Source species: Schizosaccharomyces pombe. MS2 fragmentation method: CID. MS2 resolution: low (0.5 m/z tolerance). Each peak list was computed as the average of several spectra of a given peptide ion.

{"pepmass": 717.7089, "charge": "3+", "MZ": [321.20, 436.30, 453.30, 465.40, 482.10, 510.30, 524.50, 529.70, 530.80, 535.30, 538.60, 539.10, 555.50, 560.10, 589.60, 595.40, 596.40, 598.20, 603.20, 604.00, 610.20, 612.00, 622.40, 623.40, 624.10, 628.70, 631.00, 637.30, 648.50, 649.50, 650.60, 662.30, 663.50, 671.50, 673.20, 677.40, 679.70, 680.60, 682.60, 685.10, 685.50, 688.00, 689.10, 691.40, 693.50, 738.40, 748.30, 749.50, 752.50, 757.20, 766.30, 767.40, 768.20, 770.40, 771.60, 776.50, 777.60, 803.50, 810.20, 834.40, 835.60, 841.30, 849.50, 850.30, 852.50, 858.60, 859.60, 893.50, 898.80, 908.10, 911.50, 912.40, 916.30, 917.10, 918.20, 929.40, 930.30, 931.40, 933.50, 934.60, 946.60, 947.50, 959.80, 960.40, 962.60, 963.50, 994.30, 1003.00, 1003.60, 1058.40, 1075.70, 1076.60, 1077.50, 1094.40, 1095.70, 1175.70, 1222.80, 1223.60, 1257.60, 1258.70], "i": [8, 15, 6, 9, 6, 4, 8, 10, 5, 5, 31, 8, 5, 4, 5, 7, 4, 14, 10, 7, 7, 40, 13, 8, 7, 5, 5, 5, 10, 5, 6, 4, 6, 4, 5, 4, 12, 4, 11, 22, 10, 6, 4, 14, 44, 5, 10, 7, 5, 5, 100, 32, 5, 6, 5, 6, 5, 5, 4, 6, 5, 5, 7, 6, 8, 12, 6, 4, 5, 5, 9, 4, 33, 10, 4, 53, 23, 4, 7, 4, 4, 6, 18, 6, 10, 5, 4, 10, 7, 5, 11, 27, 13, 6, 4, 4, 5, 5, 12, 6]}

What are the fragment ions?
436.30 y4, 622.40 y5, 766.30 y7, 929.40 y8, 465.40 y8^2, 1076.60 y9, 595.40 y10^2, 453.30 b4, 663.50 b6, 776.50 b7, 962.60 b9, 1075.70 b10, 1222.80 b11, 612.00 b11^2, 693.50 b12^2, 858.60 b15^2, 916.30 b16^2, 959.80 b17^2, 691.40 y6-18, 748.30 y7-18, 911.50 y8-18, 538.60 b10^2 or y9^2, 1003.00 b18^2 or y18-18^2, 767.40 y7 isotope, 930.30 y8 isotope, 1077.50 y9 isotope

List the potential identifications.
KPLNPILGELFYGSWDSSK
Est. probability: 0.99
Not ruled out: none

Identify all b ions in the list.
b4, b6, b7, b9, b10, b11, b12, b15, b16 and b17.

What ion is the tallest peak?
Peak m/z 766.30 -> y7: the last 7 residues (GSWDSSK), charge 1+.